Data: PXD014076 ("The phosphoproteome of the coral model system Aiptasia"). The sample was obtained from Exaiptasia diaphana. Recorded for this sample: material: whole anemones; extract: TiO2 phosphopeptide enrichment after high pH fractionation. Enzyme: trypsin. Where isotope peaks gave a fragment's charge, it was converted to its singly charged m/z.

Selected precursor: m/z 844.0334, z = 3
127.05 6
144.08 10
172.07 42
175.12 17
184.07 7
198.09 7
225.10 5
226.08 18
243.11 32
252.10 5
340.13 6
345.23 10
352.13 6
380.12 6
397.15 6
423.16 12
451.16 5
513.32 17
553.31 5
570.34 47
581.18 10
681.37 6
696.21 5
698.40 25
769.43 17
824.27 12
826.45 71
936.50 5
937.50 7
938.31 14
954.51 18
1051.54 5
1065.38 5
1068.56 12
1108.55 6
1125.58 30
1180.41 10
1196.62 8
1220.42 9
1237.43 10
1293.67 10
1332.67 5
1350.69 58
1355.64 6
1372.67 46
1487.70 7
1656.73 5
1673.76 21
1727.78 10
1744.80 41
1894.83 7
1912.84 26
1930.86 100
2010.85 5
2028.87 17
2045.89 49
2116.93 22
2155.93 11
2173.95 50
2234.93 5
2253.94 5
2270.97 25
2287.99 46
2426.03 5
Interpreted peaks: none
Proposed sequence: not identified
Precursor neutral mass: 2529.078 Da